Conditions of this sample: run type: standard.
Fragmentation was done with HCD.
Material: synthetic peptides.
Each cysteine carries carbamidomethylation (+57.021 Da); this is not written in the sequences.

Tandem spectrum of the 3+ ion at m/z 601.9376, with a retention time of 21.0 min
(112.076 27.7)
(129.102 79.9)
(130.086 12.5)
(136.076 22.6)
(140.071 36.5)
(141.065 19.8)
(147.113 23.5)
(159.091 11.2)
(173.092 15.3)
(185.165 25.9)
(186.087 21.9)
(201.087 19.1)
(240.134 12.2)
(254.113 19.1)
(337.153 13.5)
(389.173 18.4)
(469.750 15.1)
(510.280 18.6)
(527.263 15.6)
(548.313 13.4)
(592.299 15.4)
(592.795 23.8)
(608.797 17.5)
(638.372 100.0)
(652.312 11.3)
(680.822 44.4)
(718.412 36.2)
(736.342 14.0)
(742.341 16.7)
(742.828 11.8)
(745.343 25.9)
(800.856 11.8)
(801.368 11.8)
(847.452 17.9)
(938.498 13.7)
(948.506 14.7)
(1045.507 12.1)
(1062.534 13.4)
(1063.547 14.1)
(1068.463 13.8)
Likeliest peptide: GGAEEGSYDNWPHTRK
Confidence: 99%
Also possible: none found
Monoisotopic mass: 1802.7972 Da; Error: -3.5 ppm; Share of listed intensity explained: 54%; Bonds covered: 9 of 15; Observed mass: 1802.791 Da; Order not shown by the fragments: G1-A3, N10-W11, P12-R15
Interpreted peaks:
mz,ion
147.11,y1+
638.37,y5+
938.50,y7+
469.75,y7++
527.26,y8++
608.80,y9++
652.31,y10++
680.82,y11++
745.34,y12++
186.09,b3+
129.10,y1-H2O+
130.09,y1-NH3+
736.34,y12-H2O++
800.86,y13-H2O++
173.09,int AE-CO
201.09,int AE
136.08,imm(Y)
159.09,imm(W)